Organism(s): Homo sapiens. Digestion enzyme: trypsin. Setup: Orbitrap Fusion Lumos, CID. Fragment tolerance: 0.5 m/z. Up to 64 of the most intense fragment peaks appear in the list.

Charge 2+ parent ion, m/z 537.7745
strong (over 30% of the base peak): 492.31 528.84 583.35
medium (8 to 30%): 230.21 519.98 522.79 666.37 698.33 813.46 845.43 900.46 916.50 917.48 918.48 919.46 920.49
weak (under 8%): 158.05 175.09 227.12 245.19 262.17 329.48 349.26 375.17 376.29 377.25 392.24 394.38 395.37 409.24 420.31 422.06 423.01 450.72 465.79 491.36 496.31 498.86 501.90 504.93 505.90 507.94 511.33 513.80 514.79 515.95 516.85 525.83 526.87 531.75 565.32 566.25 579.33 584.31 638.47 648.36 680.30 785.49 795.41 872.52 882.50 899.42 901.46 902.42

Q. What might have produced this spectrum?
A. [TMT6plex]-FDSSFSR [near certain]

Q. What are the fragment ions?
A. 492.31 (b2), 583.35 (y5), 528.84 (precursor-H2O++), 813.46 (b5), 900.46 (b6), 666.37 (b4), 698.33 (y6), 795.41 (b5-H2O), 648.36 (b4-H2O), 175.09 (y1), 882.50 (b6-H2O), 785.49 (a5), 377.25 (b1), 245.19 (y2-NH3), 565.32 (y5-H2O), 579.33 (b3), 349.26 (a1), 872.52 (a6), 496.31 (y4), 392.24 (y3-NH3), 584.31 (y5 isotope), 409.24 (y3), 158.05 (y1-NH3), 901.46 (b6 isotope), 262.17 (y2)

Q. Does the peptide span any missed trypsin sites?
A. No missed cleavages.

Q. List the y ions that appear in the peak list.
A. y1, y2, y3, y4, y5 and y6.

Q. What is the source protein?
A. Zinc finger protein 22 (ZNF22, P17026), residues 39 to 45.

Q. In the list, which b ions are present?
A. b1, b2, b3, b4, b5 and b6.